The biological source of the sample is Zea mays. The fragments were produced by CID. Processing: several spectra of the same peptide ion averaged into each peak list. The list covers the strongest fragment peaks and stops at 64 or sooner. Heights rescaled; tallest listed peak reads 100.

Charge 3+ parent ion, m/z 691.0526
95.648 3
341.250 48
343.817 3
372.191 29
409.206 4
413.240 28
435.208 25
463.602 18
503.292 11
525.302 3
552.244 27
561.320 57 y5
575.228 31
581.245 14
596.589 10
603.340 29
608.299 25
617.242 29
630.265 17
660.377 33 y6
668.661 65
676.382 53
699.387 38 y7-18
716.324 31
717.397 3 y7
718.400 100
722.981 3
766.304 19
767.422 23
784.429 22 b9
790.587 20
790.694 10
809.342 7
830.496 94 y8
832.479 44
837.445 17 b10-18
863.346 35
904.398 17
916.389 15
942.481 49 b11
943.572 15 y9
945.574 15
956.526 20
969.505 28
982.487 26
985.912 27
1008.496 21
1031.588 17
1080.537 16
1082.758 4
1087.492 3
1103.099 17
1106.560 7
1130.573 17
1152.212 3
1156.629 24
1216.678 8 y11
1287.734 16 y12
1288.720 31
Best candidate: LIVAGGDGTASWLLGVVSDLK
ID confidence: highly likely
Formula: C94H155N23O29; Monoisotopic mass: 2070.1361 Da; Explained intensity: 25%; Residues the ladder does not order: L1-T9, V17-K21